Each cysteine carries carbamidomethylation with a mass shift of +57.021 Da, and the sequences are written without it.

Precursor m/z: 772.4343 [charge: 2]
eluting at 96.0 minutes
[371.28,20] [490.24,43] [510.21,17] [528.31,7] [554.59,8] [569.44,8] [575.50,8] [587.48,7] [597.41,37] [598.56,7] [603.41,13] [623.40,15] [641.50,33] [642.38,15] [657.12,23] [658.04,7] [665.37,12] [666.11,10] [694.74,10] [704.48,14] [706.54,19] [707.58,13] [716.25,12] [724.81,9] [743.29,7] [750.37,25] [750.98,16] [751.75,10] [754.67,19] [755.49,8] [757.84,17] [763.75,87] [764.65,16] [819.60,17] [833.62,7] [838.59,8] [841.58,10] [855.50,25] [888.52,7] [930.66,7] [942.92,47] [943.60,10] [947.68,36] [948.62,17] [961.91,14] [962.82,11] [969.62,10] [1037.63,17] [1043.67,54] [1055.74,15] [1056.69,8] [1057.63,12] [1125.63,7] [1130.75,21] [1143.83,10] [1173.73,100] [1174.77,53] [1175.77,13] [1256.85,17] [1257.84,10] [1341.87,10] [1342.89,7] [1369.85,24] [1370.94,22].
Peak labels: y5 575.50, y6 +M 706.54, y7 +L 819.60, y8 +Q 947.68, y10 +PE 1173.73, y10^2+ 587.48, y11^2+ +R 665.37, y12^2+ +T 716.25, b3 +ITR 371.28, b5 +PE 597.41, b7 +QL 838.59, b8 +M 969.62, b9 +S 1056.69, b11 +SL 1256.85, b12 +L 1369.85, y8-NH3 930.66, b10-H2O 1125.63, a5 569.44, a12 1341.87, precursor-H2O^2+ 763.75, b5 iso1 598.56, y8 iso1 948.62, y10 iso1 1174.77, b11 iso1 1257.84, b12 iso1 1370.94
Peptide call: ITRPEQLMSSLLR
Match probability: 99%
Calculated mass: 1542.8552 Da
Bond coverage: 10 of 12
Protein match: 3D-(3,5/4)-trihydroxycyclohexane-1,2-dione hydrolase (iolD, P42415)
Position in protein: 157-169
Organism: Bacillus subtilis
Residues the ladder does not order: P4-E5, S10-L11

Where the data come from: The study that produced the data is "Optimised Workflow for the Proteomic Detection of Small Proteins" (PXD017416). The biological source of the sample is Bacillus subtilis subsp. subtilis str. 168. Sample conditions: strain: 168 trp+; material: cells; extract: trypsin digest; method: LTQ Orbitrap Elite, CID. Proteolysis: trypsin. These are CID spectra. The fragment scans are low resolution (about ±0.5 m/z).